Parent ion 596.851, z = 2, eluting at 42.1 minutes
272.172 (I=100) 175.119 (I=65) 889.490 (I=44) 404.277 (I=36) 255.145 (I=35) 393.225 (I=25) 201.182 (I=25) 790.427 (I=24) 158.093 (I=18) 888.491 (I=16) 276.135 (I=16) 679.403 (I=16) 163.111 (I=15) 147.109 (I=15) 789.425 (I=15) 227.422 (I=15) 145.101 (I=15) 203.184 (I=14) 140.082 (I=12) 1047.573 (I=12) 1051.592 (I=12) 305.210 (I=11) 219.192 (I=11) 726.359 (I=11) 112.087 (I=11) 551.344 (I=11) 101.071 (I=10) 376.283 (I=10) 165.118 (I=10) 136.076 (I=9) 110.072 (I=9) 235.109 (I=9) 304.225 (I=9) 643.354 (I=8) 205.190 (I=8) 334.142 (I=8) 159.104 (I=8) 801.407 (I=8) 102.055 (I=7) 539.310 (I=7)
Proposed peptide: [+304.2054]-VFQLEPR - 0.95
Mods: an iTRAQ 8-plex tag on the N-terminus
Monoisotopic mass: 1191.6919 Da
Backbone bonds with an ion: 5 of 6
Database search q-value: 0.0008
Measured neutral mass: 1191.687 Da
Residues whose order the peaks leave open: L4-E5
Fragment annotation:
175.119  y1
272.172  y2
789.425  y6
404.277  b1
551.344  b2
679.403  b3
158.093  y1-NH3
255.145  y2-NH3
376.283  a1
276.135  internal-FQ
101.071  immonium Q
102.055  immonium E
112.087  immonium R-NH3
305.210  tag ion

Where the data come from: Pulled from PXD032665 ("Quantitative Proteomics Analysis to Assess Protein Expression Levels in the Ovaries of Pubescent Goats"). Species of origin: Capra hircus. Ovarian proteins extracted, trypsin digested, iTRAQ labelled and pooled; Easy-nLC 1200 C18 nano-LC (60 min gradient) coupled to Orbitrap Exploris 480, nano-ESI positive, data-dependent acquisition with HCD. Experimental condition: strain: Anhui white goat; material: ovary; itraq mix: prepubertal and pubertal ovaries. Protease for the digest: trypsin.